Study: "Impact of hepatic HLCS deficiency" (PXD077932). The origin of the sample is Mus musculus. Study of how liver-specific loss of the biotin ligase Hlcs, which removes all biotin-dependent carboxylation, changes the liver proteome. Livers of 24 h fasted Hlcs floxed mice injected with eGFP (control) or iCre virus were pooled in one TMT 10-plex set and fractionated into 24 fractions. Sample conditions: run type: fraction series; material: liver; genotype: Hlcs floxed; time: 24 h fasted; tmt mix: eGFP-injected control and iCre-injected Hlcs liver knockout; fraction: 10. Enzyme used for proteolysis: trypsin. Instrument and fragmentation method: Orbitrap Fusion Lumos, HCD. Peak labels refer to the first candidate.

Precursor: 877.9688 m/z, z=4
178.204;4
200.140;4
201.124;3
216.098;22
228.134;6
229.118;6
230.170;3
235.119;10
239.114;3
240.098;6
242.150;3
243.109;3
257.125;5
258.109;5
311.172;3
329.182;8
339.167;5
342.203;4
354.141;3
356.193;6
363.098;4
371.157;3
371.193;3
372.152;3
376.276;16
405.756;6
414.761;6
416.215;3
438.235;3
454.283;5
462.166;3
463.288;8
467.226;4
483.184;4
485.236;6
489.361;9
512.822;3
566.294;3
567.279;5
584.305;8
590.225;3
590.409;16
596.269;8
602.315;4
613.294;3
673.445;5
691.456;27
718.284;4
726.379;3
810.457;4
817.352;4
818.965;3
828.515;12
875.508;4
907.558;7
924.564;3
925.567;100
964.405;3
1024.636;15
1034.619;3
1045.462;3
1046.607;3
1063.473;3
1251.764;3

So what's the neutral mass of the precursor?
Applying (m/z − 1.00728) × 4 yields 3507.846 Da.

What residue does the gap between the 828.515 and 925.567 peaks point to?
A residue mass of 97.053, that of proline (P), matches the observed gap of 97.052.

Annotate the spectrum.
200.140 [internal NL-CO], 201.124 [internal LS], 216.098 [b2], 228.134 [internal NL], 229.118 [internal VE], 230.170 [intact tag], 235.119 [internal PH], 239.114 [internal HT], 240.098 [internal QE-H2O], 242.150 [internal LQ], 243.109 [internal QN], 257.125 [internal QQ], 258.109 [internal QE], 311.172 [b3-H2O], 329.182 [b3], 342.203 [internal VEL], 354.141 [internal EQN-H2O], 356.193 [internal VQQ], 363.098 [internal SDC(cam)], 371.193 [internal LQE], 372.152 [internal EQN], 376.276 [y1], 405.756 [y5-H2O 2+], 414.761 [y5 2+], 416.215 [b4], 454.283 [y6-H2O 2+], 462.166 [internal VSDC(cam)], 463.288 [y6 2+], 485.236 [b5-H2O], 489.361 [y2], 512.822 [y7 2+], 584.305 [b6-H2O], 590.409 [y3], 602.315 [b6], 673.445 [y4-H2O], 691.456 [y4], 810.457 [y12-NH3 2+], 818.965 [y12 2+], 828.515 [y5], 875.508 [y13 2+], 907.558 [y6-H2O], 925.567 [y6], 964.405 [b9], 1024.636 [y7], 1045.462 [b10-H2O], 1063.473 [b10], 1251.764 [y9]

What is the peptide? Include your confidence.
TNLSSVSDC(cam)VQQVVELLQEQNIVPHTTIK(tmt)
How sure: 99%
Competing matches: none found

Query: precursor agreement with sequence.
From the calculated m/z, 877.9684, an error of +0.4 ppm follows.

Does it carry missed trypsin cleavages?
None present.